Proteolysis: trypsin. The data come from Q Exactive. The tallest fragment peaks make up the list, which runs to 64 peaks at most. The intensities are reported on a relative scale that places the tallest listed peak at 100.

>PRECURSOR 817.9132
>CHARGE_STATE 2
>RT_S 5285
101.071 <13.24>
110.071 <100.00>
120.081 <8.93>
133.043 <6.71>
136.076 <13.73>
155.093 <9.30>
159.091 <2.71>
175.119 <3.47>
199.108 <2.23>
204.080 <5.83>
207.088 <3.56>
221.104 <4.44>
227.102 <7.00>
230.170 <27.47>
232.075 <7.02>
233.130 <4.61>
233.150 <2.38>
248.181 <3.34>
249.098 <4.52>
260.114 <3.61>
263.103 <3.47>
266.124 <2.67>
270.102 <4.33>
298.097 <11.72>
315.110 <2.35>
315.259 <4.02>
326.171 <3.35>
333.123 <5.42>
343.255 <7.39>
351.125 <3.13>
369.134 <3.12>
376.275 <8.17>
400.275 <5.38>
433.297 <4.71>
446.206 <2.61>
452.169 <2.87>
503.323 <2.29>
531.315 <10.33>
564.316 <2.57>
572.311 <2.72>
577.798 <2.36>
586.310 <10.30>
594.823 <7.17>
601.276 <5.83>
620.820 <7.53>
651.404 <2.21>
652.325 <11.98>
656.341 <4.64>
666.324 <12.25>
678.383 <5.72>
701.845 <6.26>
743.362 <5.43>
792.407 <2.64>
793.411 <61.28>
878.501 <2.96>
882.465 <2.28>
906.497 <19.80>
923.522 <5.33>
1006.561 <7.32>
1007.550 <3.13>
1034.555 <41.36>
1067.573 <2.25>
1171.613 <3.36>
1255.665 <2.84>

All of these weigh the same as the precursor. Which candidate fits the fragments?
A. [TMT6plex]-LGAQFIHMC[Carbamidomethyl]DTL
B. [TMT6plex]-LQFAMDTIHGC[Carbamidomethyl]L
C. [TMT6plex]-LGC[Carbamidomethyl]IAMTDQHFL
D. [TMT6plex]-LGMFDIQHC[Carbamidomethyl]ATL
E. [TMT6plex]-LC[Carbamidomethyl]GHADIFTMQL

Choice D ([TMT6plex]-LGMFDIQHC[Carbamidomethyl]ATL).

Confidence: almost certain, 99%
Fragment ions:
101.071: immonium Q
110.071: immonium H
120.081: immonium F
133.043: immonium C(cam)
204.080: int. C[Carbamidomethyl]A-CO
230.170: whole tag
232.075: int. C[Carbamidomethyl]A
233.150: y2
263.103: int. FD
266.124: int. QH
270.102: int. HC[Carbamidomethyl]-CO
298.097: int. HC[Carbamidomethyl]
315.110: int. C[Carbamidomethyl]AT-H2O
315.259: a1
333.123: int. C[Carbamidomethyl]AT
343.255: b1
369.134: int. HC[Carbamidomethyl]A
400.275: b2
446.206: y4-H2O
503.323: a3
531.315: b3
577.798: b8-NH3++
586.310: b8++
601.276: y5
666.324: b9++
678.383: b4
701.845: b10++
743.362: b11-H2O++
793.411: b5
878.501: a6
906.497: b6
1006.561: a7
1034.555: b7
1171.613: b8